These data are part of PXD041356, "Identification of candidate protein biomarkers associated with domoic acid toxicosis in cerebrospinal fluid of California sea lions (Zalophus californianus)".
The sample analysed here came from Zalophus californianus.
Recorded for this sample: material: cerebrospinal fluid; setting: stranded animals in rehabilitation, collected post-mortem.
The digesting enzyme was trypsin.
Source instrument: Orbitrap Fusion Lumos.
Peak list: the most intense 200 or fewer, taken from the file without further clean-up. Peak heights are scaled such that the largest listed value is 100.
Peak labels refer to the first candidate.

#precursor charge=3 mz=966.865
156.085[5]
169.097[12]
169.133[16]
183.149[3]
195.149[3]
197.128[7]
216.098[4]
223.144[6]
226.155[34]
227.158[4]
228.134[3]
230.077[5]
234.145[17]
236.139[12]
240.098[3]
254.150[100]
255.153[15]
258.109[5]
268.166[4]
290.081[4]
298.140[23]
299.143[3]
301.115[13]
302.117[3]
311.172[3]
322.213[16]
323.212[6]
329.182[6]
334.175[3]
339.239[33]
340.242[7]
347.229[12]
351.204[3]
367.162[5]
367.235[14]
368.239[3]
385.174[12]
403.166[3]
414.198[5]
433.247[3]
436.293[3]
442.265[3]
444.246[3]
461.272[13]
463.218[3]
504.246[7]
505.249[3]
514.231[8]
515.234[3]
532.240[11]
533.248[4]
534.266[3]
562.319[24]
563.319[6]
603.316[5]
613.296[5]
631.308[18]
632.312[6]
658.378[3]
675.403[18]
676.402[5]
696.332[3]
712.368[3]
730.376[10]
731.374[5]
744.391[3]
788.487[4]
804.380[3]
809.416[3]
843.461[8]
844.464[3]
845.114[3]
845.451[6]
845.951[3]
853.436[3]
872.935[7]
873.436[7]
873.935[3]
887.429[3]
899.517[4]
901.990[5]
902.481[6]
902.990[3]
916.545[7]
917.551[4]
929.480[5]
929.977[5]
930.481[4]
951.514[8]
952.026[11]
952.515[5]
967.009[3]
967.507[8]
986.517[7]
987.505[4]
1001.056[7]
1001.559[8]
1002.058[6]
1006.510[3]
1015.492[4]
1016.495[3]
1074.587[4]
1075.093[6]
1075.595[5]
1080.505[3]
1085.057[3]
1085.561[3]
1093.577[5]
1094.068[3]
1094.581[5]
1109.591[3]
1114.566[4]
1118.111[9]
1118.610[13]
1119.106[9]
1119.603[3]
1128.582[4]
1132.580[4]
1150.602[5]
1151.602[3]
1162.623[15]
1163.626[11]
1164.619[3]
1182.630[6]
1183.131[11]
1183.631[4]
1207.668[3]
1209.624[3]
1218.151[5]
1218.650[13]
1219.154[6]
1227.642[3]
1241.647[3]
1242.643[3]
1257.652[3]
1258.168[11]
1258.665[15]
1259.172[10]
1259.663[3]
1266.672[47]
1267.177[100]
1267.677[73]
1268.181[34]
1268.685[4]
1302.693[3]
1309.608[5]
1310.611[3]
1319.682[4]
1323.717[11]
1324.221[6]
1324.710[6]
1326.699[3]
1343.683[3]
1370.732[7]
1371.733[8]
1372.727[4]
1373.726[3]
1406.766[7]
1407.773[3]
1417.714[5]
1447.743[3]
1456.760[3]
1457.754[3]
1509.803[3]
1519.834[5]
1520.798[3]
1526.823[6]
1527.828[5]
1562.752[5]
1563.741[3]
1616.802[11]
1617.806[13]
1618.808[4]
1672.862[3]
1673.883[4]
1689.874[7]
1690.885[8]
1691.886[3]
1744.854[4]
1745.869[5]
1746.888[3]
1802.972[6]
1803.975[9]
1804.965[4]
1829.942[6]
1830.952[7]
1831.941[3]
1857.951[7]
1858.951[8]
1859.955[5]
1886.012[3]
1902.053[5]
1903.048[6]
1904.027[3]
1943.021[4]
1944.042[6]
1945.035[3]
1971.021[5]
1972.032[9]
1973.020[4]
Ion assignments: {"234.145": "y2", "347.229": "y3", "461.272": "y4", "562.319": "y5", "675.403": "y6", "788.487": "y7", "916.545": "y8", "1370.732": "y12", "1526.823": "y13", "1689.874": "y14", "845.451": "y14^2", "1802.972": "y15", "901.990": "y15^2", "1902.053": "y16", "1001.056": "y17^2", "1074.587": "y18^2", "1118.111": "y19^2", "1182.630": "y20^2", "1218.151": "y21^2", "1266.672": "y22^2", "254.150": "b3", "367.235": "b4", "444.246": "y4-17", "658.378": "y6-17", "899.517": "y8-17", "1509.803": "y13-17", "1672.862": "y14-17", "1109.591": "y19-17^2", "1209.624": "y21-17^2", "1258.168": "y22-17^2", "236.139": "b3-18", "226.155": "a3", "339.239": "a4", "298.140": "int PAE", "311.172": "int LTN-18", "329.182": "int LTN", "334.175": "int SFV", "385.174": "int PAES", "433.247": "int SFVV", "442.265": "int ILTN", "463.218": "int ESFV", "532.240": "int PAESF", "631.308": "int PAESFV", "696.332": "int PNQDQI", "227.158": "a3 13C", "255.153": "b3 13C", "299.143": "int PAE 13C", "340.242": "a4 13C", "368.239": "b4 13C", "533.248": "int PAESF 13C", "563.319": "y5 13C", "632.312": "int PAESFV 13C", "676.402": "y6 13C", "845.951": "y14^2 13C", "917.551": "y8 13C", "1001.559": "y17^2 13C", "1002.058": "y17^2 13C2", "1075.093": "y18^2 13C", "1075.595": "y18^2 13C2", "1118.610": "y19^2 13C", "1119.106": "y19^2 13C2", "1119.603": "y19^2 13C3", "1183.131": "y20^2 13C", "1183.631": "y20^2 13C2", "1218.650": "y21^2 13C", "1219.154": "y21^2 13C2", "1258.665": "y22-17^2 13C", "1259.172": "y22-17^2 13C2", "1259.663": "y22-17^2 13C3", "1267.177": "y22^2 13C", "1267.677": "y22^2 13C2", "1268.181": "y22^2 13C3", "1371.733": "y12 13C", "1372.727": "y12 13C2", "1373.726": "y12 13C3", "1527.828": "y13 13C", "1690.885": "y14 13C", "1691.886": "y14 13C2", "1803.975": "y15 13C", "1804.965": "y15 13C2", "1903.048": "y16 13C"}
ID: GPVLPAESFVVLYRPNQDQILTNLSK - 0.99
Modifications: none | Calculated monoisotopic mass: 2897.5651 Da | Explained intensity: 61% | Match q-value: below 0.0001 | Protein: Procollagen C-endopeptidase enhancer 1 (PCOLCE, A0A6J2EF69) | Measured neutral mass: 2897.573 Da